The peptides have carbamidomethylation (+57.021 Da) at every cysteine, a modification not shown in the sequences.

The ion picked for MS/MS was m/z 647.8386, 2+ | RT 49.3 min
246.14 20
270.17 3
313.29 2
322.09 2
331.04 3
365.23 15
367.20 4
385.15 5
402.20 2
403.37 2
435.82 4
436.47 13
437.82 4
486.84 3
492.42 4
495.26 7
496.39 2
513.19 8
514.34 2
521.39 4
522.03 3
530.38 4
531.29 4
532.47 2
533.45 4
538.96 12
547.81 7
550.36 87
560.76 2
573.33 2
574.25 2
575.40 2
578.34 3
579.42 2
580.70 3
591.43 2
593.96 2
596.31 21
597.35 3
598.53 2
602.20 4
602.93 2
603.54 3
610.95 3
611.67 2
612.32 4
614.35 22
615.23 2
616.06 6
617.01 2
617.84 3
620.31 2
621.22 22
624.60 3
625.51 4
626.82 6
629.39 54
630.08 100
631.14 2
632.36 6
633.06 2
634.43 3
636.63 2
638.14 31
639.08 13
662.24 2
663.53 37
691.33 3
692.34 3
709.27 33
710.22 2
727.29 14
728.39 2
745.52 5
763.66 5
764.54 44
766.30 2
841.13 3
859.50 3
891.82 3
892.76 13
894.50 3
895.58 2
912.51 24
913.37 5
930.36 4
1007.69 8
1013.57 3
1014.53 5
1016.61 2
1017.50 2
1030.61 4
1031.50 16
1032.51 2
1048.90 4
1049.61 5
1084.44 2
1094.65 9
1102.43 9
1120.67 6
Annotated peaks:
b3-H2O 270.17
y3 365.23
b4-H2O 385.15
b4 403.37
y4 436.47
b5-H2O 513.19
y10-H2O++ 538.96
y5 550.36
b6-H2O 614.35
b6 632.36
y6 663.53
b7-H2O 727.29
b7 745.52
y7 764.54
b8 859.50
y8 892.76
b9-H2O 912.51
b9 930.36
y9 1007.69
y10 1094.65
Best candidate: EASDQTINALAR[Label:13C(6)]
Match probability: 99%
PTMs: a heavy SILAC label on R12
Formula: C46[13C]6H89N17O21
Monoisotopic mass: 1293.6620 Da
Mass error: +0.5 ppm
Share of listed intensity explained: 38%
Cleavages seen: 8 of 11
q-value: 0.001
Order not fixed by the main ion series: E1-A2, L10-R12

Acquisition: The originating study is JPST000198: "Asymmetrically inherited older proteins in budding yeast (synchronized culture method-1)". The sample is from Saccharomyces cerevisiae. Conditions of this sample: material: mother cells; treatment: alpha-factor synchronization; time: one cell cycle after G1 release; fraction: fraction 2. Digestion: trypsin. The spectra were recorded on LTQ Orbitrap. Expect fragment mass errors of up to 0.5 m/z.